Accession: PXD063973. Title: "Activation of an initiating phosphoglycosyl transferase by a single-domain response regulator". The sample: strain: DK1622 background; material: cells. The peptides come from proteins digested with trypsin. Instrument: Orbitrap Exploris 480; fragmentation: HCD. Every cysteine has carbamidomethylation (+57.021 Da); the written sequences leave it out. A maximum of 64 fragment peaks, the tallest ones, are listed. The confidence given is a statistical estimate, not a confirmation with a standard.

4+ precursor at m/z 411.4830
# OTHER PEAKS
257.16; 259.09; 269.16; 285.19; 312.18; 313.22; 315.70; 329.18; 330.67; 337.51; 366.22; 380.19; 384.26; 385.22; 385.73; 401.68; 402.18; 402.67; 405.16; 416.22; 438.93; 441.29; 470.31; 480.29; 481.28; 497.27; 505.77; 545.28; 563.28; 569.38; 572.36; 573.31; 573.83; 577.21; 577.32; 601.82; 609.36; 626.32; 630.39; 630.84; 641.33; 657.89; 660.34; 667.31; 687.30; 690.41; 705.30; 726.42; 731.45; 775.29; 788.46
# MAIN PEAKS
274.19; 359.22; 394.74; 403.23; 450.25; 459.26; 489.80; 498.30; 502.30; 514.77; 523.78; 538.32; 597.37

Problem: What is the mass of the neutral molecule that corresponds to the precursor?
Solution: The calculation (m/z − 1.00728) × 4 returns 1641.903 Da.

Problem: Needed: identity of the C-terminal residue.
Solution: Arginine, written R.

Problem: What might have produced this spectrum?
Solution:
* KALAGGVEEGTKVEVR: near certain, 99%

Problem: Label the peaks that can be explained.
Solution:
* 257.16 = y2-17
* 259.09 = int. EE
* 274.19 = y2
* 313.22 = b3
* 315.70 = y5^2
* 366.22 = y6^2
* 384.26 = b4
* 385.22 = y3-18
* 385.73 = y7-18^2
* 394.74 = y7^2
* 403.23 = y3
* 416.22 = int. EGTK
* 441.29 = b5
* 450.25 = y8-18^2
* 459.26 = y8^2
* 470.31 = a6
* 480.29 = b6-18
* 481.28 = b6-17
* 498.30 = b6
* 502.30 = y4
* 514.77 = y9-18^2
* 523.78 = y9^2
* 569.38 = a7
* 573.31 = y10^2
* 597.37 = b7
* 601.82 = y11^2
* 630.39 = y5
* 726.42 = b8
* 731.45 = y6
* 788.46 = y7

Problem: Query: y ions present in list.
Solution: y2, y3, y4, y5, y6, y7, y8, y9, y10 and y11.